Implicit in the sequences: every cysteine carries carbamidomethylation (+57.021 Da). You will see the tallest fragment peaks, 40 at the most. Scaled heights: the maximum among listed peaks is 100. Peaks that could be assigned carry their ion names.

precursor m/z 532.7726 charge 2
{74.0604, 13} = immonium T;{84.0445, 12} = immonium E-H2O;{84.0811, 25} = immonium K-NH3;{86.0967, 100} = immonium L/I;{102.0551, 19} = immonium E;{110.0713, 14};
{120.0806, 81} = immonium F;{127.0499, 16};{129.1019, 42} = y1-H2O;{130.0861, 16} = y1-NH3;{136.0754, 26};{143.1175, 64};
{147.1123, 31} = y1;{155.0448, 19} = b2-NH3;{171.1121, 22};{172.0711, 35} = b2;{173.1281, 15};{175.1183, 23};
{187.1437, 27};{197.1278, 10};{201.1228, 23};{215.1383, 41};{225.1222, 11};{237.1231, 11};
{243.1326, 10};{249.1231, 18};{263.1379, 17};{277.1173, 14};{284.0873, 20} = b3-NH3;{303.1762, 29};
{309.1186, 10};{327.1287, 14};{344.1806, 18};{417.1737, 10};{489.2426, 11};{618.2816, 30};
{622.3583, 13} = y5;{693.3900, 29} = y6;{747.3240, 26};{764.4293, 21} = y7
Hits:
1. GNEAANFTIK | 99%
Modifications: none
Chemical formula: C46H73N13O16
Monoisotopic mass: 1063.5298 Da
Cleavages seen: 5 of 9
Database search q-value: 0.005
Residues whose order the peaks leave open: G1-N2, N6-I9

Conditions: The protease used was trypsin. The fragmentation method was HCD, and the measurements were made on Q Exactive Plus.